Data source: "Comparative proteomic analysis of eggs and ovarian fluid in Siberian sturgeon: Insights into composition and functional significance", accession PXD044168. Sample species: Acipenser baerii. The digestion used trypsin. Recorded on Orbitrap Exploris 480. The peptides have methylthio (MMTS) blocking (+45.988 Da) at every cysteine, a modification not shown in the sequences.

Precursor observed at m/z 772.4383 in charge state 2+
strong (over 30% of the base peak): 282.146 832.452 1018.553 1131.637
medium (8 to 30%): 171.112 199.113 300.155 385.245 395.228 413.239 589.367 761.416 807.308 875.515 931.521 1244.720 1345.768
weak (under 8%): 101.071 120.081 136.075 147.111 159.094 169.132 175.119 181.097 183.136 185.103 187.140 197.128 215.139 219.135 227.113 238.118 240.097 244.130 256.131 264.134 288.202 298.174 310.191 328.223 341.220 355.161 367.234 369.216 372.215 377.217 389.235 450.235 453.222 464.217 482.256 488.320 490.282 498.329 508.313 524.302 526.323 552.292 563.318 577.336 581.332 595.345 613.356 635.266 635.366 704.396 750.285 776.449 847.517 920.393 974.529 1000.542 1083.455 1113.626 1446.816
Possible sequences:
* PTTIISVAGDTVTLR | high
Molecular formula: C67H118N18O23 | Monoisotopic mass: 1542.8617 Da | Intensity explained: 77% | Bonds covered: 13 of 14 | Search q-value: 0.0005 | Order taken from the database: V12-T13
Interpreted peaks: 175.119 (y1), 288.202 (y2), 488.320 (y4), 589.367 (y5), 704.396 (y6), 761.416 (y7), 832.452 (y8), 931.521 (y9), 1018.553 (y10), 1131.637 (y11), 1244.720 (y12), 1345.768 (y13), 1446.816 (y14), 300.155 (b3), 413.239 (b4), 526.323 (b5), 613.356 (b6), 1000.542 (y10-H2O), 1113.626 (y11-H2O), 181.097 (b2-H2O), 282.146 (b3-H2O), 395.228 (b4-H2O), 508.313 (b5-H2O), 595.345 (b6-H2O), 171.112 (a2), 385.245 (a4), 498.329 (a5), 197.128 (int. TI-H2O), 215.139 (int. TI), 328.223 (int. TII)